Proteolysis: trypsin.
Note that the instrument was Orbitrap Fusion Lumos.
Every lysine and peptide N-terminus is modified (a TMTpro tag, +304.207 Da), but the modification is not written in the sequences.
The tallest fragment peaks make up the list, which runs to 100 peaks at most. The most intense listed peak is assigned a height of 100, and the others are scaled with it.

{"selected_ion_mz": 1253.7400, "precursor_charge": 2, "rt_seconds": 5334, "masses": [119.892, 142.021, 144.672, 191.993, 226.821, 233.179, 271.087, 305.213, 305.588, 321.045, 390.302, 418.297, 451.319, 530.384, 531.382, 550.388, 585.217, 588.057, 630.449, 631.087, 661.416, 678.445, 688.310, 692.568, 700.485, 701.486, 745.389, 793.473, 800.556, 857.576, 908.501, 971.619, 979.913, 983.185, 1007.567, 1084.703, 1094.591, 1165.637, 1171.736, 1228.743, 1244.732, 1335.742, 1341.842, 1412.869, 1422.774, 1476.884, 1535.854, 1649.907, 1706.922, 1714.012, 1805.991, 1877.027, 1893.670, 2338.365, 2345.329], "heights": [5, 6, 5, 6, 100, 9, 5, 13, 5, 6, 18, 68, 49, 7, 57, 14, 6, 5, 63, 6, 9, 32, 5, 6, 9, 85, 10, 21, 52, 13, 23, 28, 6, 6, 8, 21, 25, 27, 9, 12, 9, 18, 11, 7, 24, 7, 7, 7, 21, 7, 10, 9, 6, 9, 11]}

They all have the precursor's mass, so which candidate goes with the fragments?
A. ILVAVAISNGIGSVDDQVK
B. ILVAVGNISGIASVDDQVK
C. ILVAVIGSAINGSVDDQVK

(B)
b and y ions that find a matching peak: 17 for A, 27 for B and 17 for C.

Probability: 99%
Annotated peaks: 701.49: b4 | 418.30: b1 | 630.45: b3 | 531.38: b2 | 800.56: b5 | 451.32: y1 | 678.45: y3 | 971.62: b7 | 1165.64: y8 | 1094.59: y7 | 1422.77: y11 | 908.50: y5 | 1084.70: b8 | 793.47: y4 | 1706.92: y14 | 390.30: a1 | 1335.74: y10 | 550.39: y2 | 305.21: cleaved tag | 857.58: b6 | 1341.84: b11 | 1805.99: y15 | 1877.03: y16 | 1244.73: precursor-H2O^2 | 1171.74: b9 | 661.42: y3-NH3 | 1007.57: y6 | 1649.91: y13 | 1714.01: b15 | 1535.85: y12 | 1412.87: b12